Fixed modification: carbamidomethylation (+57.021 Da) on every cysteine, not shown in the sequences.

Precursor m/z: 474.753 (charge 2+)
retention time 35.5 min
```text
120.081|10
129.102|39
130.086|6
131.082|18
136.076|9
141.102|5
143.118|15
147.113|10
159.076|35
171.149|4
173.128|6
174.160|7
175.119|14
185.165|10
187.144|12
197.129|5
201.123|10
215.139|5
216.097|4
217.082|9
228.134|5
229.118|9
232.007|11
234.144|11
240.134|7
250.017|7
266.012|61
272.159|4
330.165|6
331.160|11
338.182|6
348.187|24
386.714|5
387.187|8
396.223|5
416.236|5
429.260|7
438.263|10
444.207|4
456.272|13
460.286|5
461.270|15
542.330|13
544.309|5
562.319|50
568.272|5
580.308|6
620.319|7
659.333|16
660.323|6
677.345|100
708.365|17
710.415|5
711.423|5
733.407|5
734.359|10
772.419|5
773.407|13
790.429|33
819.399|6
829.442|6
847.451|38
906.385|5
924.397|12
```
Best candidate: TGLDTLNSK (99%)
PTMs: none
Molecular formula: C39H69N11O16
Theoretical neutral mass: 947.4924 Da
Bonds covered: 8 of 8
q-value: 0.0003
Precursor neutral mass: 947.491 Da
Order taken from the database: none
Assigned peaks:
| m/z | ion |
|---|---|
| 147.113 | y(1) |
| 234.144 | y(2) |
| 348.187 | y(3) |
| 461.270 | y(4) |
| 562.319 | y(5) |
| 677.345 | y(6) |
| 790.429 | y(7) |
| 847.451 | y(8) |
| 159.076 | b(2) |
| 272.159 | b(3) |
| 387.187 | b(4) |
| 129.102 | y(1)-H2O |
| 130.086 | y(1)-NH3 |
| 331.160 | y(3)-NH3 |
| 544.309 | y(5)-H2O |
| 659.333 | y(6)-H2O |
| 660.323 | y(6)-NH3 |
| 772.419 | y(7)-H2O |
| 773.407 | y(7)-NH3 |
| 386.714 | y(7)-H2O 2+ |
| 829.442 | y(8)-H2O |
| 131.082 | a(2) |
| 187.144 | int(TL-CO) |
| 197.129 | int(TL-H2O) |
| 201.123 | int(LD-CO) |
| 215.139 | int(TL) |
| 217.082 | int(DT) |
| 228.134 | int(LN) |
| 229.118 | int(LD) |
| 330.165 | int(LDT) |
| 444.207 | int(DTLN) |

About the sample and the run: Proteolysis was carried out with trypsin. Measured on Q Exactive HF.